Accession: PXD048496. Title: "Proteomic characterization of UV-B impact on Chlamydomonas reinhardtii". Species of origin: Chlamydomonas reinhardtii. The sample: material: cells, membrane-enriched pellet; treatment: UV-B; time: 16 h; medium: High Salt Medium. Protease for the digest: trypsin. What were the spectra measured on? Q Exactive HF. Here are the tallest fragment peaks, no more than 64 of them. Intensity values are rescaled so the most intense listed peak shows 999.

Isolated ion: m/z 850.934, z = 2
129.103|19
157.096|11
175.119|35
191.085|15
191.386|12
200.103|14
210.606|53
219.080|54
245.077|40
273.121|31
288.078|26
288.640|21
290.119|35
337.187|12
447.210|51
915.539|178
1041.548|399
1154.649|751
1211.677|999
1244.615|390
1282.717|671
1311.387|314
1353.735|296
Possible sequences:
1. M[Oxidation]AAEAGPAAGLTIAEGVR, 0.90
Mods: oxidation on M1
Elemental formula: C71H121N21O25S
Intensity explained: 63%
Bonds covered: 7 of 17
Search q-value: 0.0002
Source protein: FAD dependent oxidoreductase domain-containing protein (CHLRE_06g310950v5, A0A2K3DRP2)
Taxon: Chlamydomonas reinhardtii
Measured neutral mass: 1699.853 Da
Stretches of unproven order: M1-A2, P7-A9, G10-V17
Peak annotations: [(129.103, "GV-CO internal"), (157.096, "GV internal"), (175.119, "y1"), (191.085, "a2"), (200.103, "AAG internal"), (219.080, "b2"), (290.119, "b3"), (915.539, "y9"), (1154.649, "y12"), (1211.677, "y13"), (1282.717, "y14")]